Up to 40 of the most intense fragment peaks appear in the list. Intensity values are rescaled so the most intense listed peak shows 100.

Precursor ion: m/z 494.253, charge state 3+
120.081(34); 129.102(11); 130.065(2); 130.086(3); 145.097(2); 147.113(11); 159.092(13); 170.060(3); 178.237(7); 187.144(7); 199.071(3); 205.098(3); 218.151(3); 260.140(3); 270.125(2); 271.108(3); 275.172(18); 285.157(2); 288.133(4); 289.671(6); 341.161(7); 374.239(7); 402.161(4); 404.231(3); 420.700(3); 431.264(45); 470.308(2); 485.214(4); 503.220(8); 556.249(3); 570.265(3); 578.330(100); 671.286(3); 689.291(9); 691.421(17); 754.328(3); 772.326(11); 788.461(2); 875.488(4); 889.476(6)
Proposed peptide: WTAGSADTLFGVGAK
Estimated confidence: 0.99
Next best: nothing close
Modifications: none
Calculated monoisotopic mass: 1479.7358 Da
Share of listed intensity explained: 86%
Cleavages seen: 10 of 14
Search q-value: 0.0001
Measured neutral mass: 1479.737 Da
Residues whose order the peaks leave open: W1-T2, A3-S5, A6-D7
Identified fragments: 578.330 [y6], 431.264 [y5], 120.081 [immonium F], 275.172 [y3], 691.421 [y7], 159.092 [immonium W], 772.326 [b8-H2O], 147.113 [y1], 129.102 [y1-H2O], 689.291 [b7], 503.220 [b5], 341.161 [b3-H2O], 374.239 [y4], 289.671 [y6²⁺], 889.476 [y9-H2O], 485.214 [b5-H2O], 288.133 [b2], 671.286 [b7-H2O], 205.098 [FG internal], 218.151 [y2], 260.140 [a2], 130.086 [y1-NH3], 556.249 [b6-H2O], 270.125 [b2-H2O], 285.157 [GVGA internal]

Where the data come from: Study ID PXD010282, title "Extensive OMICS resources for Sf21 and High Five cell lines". Species in the dataset: Spodoptera frugiperda and Trichoplusia ni. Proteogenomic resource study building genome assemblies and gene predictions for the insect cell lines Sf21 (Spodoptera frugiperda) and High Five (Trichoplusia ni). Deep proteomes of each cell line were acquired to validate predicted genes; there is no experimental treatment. Sample details: strain: High Five; material: cells; extract: tryptic peptides, high pH reversed-phase prefractionated; method: MaxQuant Andromeda peak list, HCD FTMS. The peptides result from digestion with trypsin. Fragments with a clear isotope pattern were recalculated as singly charged ions.